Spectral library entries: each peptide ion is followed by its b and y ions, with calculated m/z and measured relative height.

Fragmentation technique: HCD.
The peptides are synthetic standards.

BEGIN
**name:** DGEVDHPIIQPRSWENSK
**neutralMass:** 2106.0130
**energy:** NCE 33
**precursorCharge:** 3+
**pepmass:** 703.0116
147.113  24 y1 | 173.056  23 b2 | 234.145  23 y2 | 302.098  65 b3 | 348.188  15 y3 |
401.167  6 b4 | 477.230  3 y4 | 502.251  3 y8^2+ | 516.194  4 b5 | 566.281  5 y9^2+ |
622.823  14 y10^2+ | 653.253  31 b6 | 679.365  13 y11^2+ | 722.863  2 b13^2+ | 727.891  100 y12^2+ |
796.421  14 y13^2+ | 815.902  3 b14^2+ | 853.934  11 y14^2+ | 863.389  10 b8 | 880.424  12 b15^2+ |
903.468  5 y15^2+ | 937.445  10 b16^2+ | 976.473  7 b9 | 980.961  2 b17^2+ | 1003.496  30 y8 |
1104.532  6 b10 | 1131.554  11 y9 | 1244.638  17 y10 | 1357.686  6 b12 | 1454.775  18 y12
END

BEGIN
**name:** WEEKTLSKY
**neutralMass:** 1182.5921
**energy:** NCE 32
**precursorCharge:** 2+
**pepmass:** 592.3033
182.081  100 y1 | 310.176  26 y2 | 316.129  29 b2 | 397.208  14 y3 | 445.172  9 b3 |
499.264  6 y8^2+ | 501.766  7 b8^2+ | 611.340  21 y5 | 674.314  13 b5 | 787.398  16 b6 |
874.430  29 b7
END

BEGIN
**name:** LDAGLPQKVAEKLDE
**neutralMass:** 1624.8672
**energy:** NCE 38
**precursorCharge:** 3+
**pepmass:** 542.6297
148.060  15 y1 | 229.118  100 b2 | 263.087  29 y2 | 300.155  9 b3 | 357.177  20 b4 |
376.171  6 y3 | 466.258  4 y8^2+ | 470.261  4 b5 | 504.266  24 y4 | 530.288  3 y9^2+ |
578.814  73 y10^2+ | 625.859  8 b12^2+ | 633.309  11 y5 | 635.356  6 y11^2+ | 663.867  3 y12^2+ |
699.385  9 y13^2+ | 704.346  24 y6 | 756.899  5 y14^2+ | 803.415  18 y7 | 931.509  25 y8 |
1059.568  4 y9 | 1156.621  28 y10
END

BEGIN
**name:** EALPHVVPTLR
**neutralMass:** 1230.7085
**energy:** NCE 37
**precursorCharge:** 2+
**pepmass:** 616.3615
175.119  20 y1 | 201.087  36 b2 | 288.203  2 y2 | 314.171  4 b3 | 389.251  2 y3 |
411.253  57 y7^2+ | 459.780  39 y8^2+ | 486.303  47 y4 | 516.322  2 y9^2+ | 548.283  5 b5 |
585.372  70 y5 | 647.351  4 b6 | 684.440  100 y6 | 746.420  2 b7 | 821.499  36 y7 |
918.552  70 y8 | 1031.636  2 y9
END

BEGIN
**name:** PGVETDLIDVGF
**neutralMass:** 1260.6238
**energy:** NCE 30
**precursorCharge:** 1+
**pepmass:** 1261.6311
254.150  16 b3 | 383.193  57 b4 | 484.240  16 b5 | 599.267  100 b6 | 712.351  49 b7 |
825.435  29 b8 | 940.462  84 b9
END

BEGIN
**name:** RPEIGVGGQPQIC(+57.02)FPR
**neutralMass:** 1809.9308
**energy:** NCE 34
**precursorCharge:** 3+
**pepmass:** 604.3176
175.119  9 y1 | 254.161  9 b2 | 272.172  18 y2 | 277.158  1 b5^2+ | 290.139  2 y4^2+ |
326.692  4 b6^2+ | 355.203  10 b7^2+ | 383.204  8 b3 | 383.714  4 b8^2+ | 419.240  15 y3 |
447.743  2 b9^2+ | 459.237  50 y7^2+ | 496.288  8 b4 | 551.777  2 y9^2+ | 553.309  34 b5 |
579.271  53 y4 | 652.378  45 b6 | 692.355  61 y5 | 709.399  27 b7 | 766.421  37 b8 |
779.396  2 y14^2+ | 820.413  27 y6 | 894.479  67 b9 | 917.466  100 y7 | 1102.546  3 y9 |
1119.591  3 b11 | 1159.568  1 y10
END

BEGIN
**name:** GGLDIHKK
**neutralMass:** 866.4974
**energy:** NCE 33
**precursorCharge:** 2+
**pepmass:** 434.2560
115.050  11 b2 | 147.113  36 y1 | 228.134  13 b3 | 263.179  4 y4^2+ | 275.208  39 y2 |
320.692  13 y5^2+ | 343.161  23 b4 | 377.235  24 y6^2+ | 405.745  31 y7^2+ | 412.267  47 y3 |
456.245  5 b5 | 525.351  34 y4 | 593.304  8 b6 | 640.378  100 y5 | 721.399  7 b7 |
753.462  13 y6 | 810.483  2 y7
END

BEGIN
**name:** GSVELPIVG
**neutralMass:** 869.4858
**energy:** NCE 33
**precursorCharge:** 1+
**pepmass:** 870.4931
175.108  12 y2 | 244.129  10 b3 | 288.192  8 y3 | 373.172  50 b4 | 385.245  100 y4 |
486.256  13 b5 | 498.329  11 y5 | 583.309  14 b6 | 696.393  7 b7 | 795.461  6 b8
END

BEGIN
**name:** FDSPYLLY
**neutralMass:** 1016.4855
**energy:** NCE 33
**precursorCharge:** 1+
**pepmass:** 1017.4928
182.081  9 y1 | 263.103  42 b2 | 295.165  22 y2 | 350.135  86 b3 | 408.249  10 y3 |
447.187  51 b4 | 610.251  97 b5 | 668.365  38 y5 | 723.335  100 b6 | 755.397  7 y6 |
836.419  24 b7
END

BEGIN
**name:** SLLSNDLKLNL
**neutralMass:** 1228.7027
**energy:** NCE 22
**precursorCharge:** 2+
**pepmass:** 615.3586
132.102  8 y1 | 201.123  96 b2 | 246.145  26 y2 | 314.207  49 b3 | 359.229  11 y3 |
401.239  16 b4 | 415.243  2 y7^2+ | 436.248  1 b8^2+ | 458.759  2 y8^2+ | 487.324  17 y4 |
492.790  5 b9^2+ | 515.301  100 y9^2+ | 549.811  37 b10^2+ | 571.843  5 y10^2+ | 600.408  15 y5 |
630.309  8 b6 | 715.435  16 y6 | 743.393  8 b7 | 829.478  30 y7 | 871.488  9 b8 |
916.510  96 y8 | 984.572  25 b9 | 1029.594  45 y9 | 1098.615  8 b10
END

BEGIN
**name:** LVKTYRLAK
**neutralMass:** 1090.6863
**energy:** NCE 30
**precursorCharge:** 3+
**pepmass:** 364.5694
147.113  20 y1 | 213.160  6 b2 | 218.150  5 y2 | 325.703  4 y5^2+ | 331.234  2 y3 |
376.227  19 y6^2+ | 381.237  2 b6^2+ | 440.274  63 y7^2+ | 487.335  5 y4 | 489.808  18 y8^2+ |
650.398  27 y5 | 751.446  100 y6 | 879.541  5 y7
END

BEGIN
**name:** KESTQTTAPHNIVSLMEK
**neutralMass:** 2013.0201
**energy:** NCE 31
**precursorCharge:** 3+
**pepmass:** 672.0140
147.113  100 y1 | 258.145  62 b2 | 276.155  46 y2 | 407.196  46 y3 | 541.267  23 b10^2+ |
584.313  54 y10^2+ | 598.289  69 b11^2+ | 607.312  23 y5 | 654.831  23 b12^2+ | 706.380  38 y6 |
747.881  15 b14^2+ | 776.378  23 b7 | 819.464  23 y7 | 847.416  69 b8 | 878.949  62 y16^2+ |
933.507  69 y8 | 934.465  54 b17^2+ | 943.470  46 y17^2+ | 944.468  46 b9 | 1167.619  46 y10
END